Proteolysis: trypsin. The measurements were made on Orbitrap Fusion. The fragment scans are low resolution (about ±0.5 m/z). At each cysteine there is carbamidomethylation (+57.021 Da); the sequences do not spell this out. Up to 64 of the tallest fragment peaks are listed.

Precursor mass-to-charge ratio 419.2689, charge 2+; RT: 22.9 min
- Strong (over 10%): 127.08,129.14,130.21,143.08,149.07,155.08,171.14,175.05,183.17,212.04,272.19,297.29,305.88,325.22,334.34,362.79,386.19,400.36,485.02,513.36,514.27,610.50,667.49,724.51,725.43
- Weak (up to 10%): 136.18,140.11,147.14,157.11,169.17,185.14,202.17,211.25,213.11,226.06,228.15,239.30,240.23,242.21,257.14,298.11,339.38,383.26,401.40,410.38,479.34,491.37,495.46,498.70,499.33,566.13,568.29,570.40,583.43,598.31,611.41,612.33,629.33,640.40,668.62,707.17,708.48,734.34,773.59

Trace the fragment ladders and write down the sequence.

The precursor ion at m/z 419.2689 carries charge 2+, so its neutral mass is 836.523 Da.

y-ion ladder, read starting at the C-terminus, from H2O plus a proton (19.018):
y1 175.05: +156.03 = R
y2 272.19: +97.14 = P
y3 400.36: +128.17 = K/Q
y4 513.36: +113.00 = L/I
y5 610.50: +97.14 = P
y6 667.49: +56.99 = G
y7 724.51: +57.02 = G
The last y ion falls 113.02 short of MH+, which corresponds to L/I

Beginning at a proton (1.007), read the b ions from the N-terminus:
b2 171.14: +170.13 = a mass that would fit A + V, or G + L/I
b3 228.15: +57.01 = G
b4 325.22: +97.07 = P

LGGPLKPR, calculated mass 836.523 Da, is the peptide that was matched. The steps do not tell L from I or K from Q, so the letters chosen there are not shown by the ladders.

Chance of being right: 99%
Annotation: 143.08 (a2), 157.11 (y1-H2O), 171.14 (b2), 175.05 (y1), 228.15 (b3), 272.19 (y2), 305.88 (y5^2+), 325.22 (b4), 334.34 (y6^2+), 362.79 (y7^2+), 383.26 (y3-NH3), 400.36 (y3), 401.40 (y3 M+1), 513.36 (y4), 514.27 (y4 M+1), 610.50 (y5), 611.41 (y5 M+1), 667.49 (y6), 668.62 (y6 M+1), 724.51 (y7), 725.43 (y7 M+1)